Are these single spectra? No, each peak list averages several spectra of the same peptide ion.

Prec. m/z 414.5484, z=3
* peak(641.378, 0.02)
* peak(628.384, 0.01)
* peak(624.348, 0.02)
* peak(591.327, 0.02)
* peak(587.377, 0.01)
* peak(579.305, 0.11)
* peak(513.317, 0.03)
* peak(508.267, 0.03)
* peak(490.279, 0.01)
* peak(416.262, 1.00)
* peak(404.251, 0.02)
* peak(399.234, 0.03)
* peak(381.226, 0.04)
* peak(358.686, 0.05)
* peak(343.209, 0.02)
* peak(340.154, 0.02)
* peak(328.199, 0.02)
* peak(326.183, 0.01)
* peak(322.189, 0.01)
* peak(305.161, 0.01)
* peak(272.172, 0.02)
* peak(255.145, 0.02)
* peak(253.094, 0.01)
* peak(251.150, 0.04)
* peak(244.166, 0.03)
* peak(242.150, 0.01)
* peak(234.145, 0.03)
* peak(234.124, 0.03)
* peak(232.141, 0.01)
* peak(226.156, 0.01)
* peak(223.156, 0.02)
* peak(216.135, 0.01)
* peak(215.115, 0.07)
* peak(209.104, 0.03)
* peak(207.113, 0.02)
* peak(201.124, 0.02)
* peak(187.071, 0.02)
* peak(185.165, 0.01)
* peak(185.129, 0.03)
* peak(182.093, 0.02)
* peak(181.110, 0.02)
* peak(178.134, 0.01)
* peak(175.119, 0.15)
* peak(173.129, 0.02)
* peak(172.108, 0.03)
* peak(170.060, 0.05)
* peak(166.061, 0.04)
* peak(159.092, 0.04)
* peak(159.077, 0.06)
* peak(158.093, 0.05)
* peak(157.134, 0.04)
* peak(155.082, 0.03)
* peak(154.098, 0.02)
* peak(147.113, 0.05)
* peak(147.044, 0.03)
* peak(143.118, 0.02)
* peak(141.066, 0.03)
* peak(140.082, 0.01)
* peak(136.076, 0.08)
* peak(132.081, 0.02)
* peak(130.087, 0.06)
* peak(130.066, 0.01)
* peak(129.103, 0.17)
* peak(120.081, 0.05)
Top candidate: QALC[Carbamidomethyl]DHLGISK, probability 0.90
Mods: carbamidomethylation on C4
Formula: C52H88N16O17S
Theoretical neutral mass: 1240.6234 Da
Backbone bonds with an ion: 3 of 10
Fragment annotation:
* peak(641.378, 0.02) n/a
* peak(628.384, 0.01) n/a
* peak(624.348, 0.02) n/a
* peak(591.327, 0.02) n/a
* peak(587.377, 0.01) n/a
* peak(579.305, 0.11) n/a
* peak(513.317, 0.03) n/a
* peak(508.267, 0.03) n/a
* peak(490.279, 0.01) n/a
* peak(416.262, 1.00) n/a
* peak(404.251, 0.02) y4
* peak(399.234, 0.03) n/a
* peak(381.226, 0.04) n/a
* peak(358.686, 0.05) n/a
* peak(343.209, 0.02) n/a
* peak(340.154, 0.02) n/a
* peak(328.199, 0.02) n/a
* peak(326.183, 0.01) n/a
* peak(322.189, 0.01) n/a
* peak(305.161, 0.01) n/a
* peak(272.172, 0.02) n/a
* peak(255.145, 0.02) n/a
* peak(253.094, 0.01) n/a
* peak(251.150, 0.04) n/a
* peak(244.166, 0.03) n/a
* peak(242.150, 0.01) n/a
* peak(234.145, 0.03) y2
* peak(234.124, 0.03) n/a
* peak(232.141, 0.01) n/a
* peak(226.156, 0.01) n/a
* peak(223.156, 0.02) n/a
* peak(216.135, 0.01) y2-18
* peak(215.115, 0.07) n/a
* peak(209.104, 0.03) n/a
* peak(207.113, 0.02) n/a
* peak(201.124, 0.02) n/a
* peak(187.071, 0.02) n/a
* peak(185.165, 0.01) n/a
* peak(185.129, 0.03) n/a
* peak(182.093, 0.02) b2-18
* peak(181.110, 0.02) n/a
* peak(178.134, 0.01) n/a
* peak(175.119, 0.15) n/a
* peak(173.129, 0.02) n/a
* peak(172.108, 0.03) a2
* peak(170.060, 0.05) n/a
* peak(166.061, 0.04) n/a
* peak(159.092, 0.04) n/a
* peak(159.077, 0.06) n/a
* peak(158.093, 0.05) n/a
* peak(157.134, 0.04) n/a
* peak(155.082, 0.03) n/a
* peak(154.098, 0.02) n/a
* peak(147.113, 0.05) y1
* peak(147.044, 0.03) n/a
* peak(143.118, 0.02) n/a
* peak(141.066, 0.03) n/a
* peak(140.082, 0.01) n/a
* peak(136.076, 0.08) n/a
* peak(132.081, 0.02) n/a
* peak(130.087, 0.06) y1-17
* peak(130.066, 0.01) n/a
* peak(129.103, 0.17) y1-18
* peak(120.081, 0.05) n/a

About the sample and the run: Origin (species): Escherichia coli. The experiment used HCD for fragmentation.